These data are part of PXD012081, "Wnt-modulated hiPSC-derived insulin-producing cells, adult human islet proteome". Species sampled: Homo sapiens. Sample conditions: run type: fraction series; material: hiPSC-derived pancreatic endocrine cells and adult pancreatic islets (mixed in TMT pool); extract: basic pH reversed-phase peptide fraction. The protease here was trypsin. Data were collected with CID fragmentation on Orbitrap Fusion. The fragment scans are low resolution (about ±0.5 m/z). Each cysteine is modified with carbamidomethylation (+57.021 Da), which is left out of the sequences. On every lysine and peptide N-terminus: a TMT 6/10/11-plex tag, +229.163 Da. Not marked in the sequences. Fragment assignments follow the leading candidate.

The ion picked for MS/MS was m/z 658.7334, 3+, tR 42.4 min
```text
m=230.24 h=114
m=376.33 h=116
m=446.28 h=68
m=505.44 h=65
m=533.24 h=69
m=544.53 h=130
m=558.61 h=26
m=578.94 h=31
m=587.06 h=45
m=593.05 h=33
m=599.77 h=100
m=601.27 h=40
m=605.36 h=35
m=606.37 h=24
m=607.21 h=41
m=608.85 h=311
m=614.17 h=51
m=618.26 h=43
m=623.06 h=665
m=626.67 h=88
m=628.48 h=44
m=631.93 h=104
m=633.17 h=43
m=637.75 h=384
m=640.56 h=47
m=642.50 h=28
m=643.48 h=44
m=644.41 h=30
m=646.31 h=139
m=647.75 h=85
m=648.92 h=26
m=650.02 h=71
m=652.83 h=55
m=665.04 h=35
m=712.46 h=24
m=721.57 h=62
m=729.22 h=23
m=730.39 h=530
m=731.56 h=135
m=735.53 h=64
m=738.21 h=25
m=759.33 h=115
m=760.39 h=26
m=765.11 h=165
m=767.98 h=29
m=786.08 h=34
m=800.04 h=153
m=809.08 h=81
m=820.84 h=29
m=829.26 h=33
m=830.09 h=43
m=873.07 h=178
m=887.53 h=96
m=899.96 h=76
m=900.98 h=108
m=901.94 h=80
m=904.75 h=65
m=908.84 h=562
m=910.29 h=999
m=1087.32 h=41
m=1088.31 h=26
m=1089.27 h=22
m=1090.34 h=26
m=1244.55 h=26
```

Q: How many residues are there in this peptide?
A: A total of 11 residues.

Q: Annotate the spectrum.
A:
y1 +K 376.33
y4 +PQE 730.39
y5^2 +K 544.53
y6^2 +Q 608.85
y7^2 +I 665.04
y8^2 +L 721.57
y9^2 +S 765.11
b2 +SE 446.28
b3 +S 533.24
b4 +L 646.31
b5 +I 759.33
b6 +Q 887.53
b7^2 +K 623.06
b9^2 +PQ 735.53
b10^2 +E 800.04
y6-H2O^2 or y6-NH3^2 599.77
y4 13C 731.56
b5 13C 760.39

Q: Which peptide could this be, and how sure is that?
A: SESLIQKPQEK (near certain)

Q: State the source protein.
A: Tyrosine-protein phosphatase non-receptor type 13 (PTPN13, Q12923), residues 2132 to 2142.

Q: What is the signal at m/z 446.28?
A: m/z: 446.28 | Ion: b2 | Description: the first 2 residues (SE), charge 1+